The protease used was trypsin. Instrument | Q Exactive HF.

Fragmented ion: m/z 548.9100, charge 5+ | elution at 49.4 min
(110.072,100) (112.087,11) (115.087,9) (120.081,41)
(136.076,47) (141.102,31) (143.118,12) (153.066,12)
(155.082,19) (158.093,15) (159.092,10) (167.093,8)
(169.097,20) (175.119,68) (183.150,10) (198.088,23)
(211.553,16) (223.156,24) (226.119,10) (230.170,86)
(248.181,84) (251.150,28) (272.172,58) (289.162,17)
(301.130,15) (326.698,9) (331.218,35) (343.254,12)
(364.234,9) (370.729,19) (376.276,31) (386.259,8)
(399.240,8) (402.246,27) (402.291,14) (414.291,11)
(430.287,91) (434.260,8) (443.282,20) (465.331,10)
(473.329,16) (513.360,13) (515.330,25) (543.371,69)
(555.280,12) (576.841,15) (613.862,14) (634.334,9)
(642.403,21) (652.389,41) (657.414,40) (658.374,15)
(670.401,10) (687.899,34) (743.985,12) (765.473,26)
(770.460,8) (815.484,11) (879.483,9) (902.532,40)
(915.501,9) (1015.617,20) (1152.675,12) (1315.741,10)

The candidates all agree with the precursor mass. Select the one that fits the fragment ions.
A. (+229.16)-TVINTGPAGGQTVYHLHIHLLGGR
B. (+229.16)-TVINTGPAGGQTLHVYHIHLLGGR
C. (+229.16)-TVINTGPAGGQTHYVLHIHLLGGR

A ((+229.16)-TVINTGPAGGQTVYHLHIHLLGGR).

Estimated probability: 0.99
Peaks accounted for:
110.07 → imm(H)
112.09 → imm(R-NH3)
136.08 → imm(Y)
141.10 → int PA-CO
155.08 → int GP
158.09 → y1-NH3
169.10 → int PA
175.12 → y1
223.16 → int HL-CO
226.12 → int GPA
230.17 → intact tag
251.15 → int HL
289.16 → y3
301.13 → int YH
326.70 → y6++
331.22 → b1
364.23 → int LHI
402.25 → y4
402.29 → a2
430.29 → b2
515.33 → y5
543.37 → b3
576.84 → y10++
652.39 → y6
657.41 → b4
658.37 → y11++
765.47 → y7
815.48 → b6
879.48 → y16++
902.53 → y8
1015.62 → y9
1152.68 → y10
1315.74 → y11
Probably mixed in: (+229.16)-LAVEAGSSFGWHR [z=3] - b2 414.29, b3 513.36, y4 555.28, b4 642.40, b6 770.46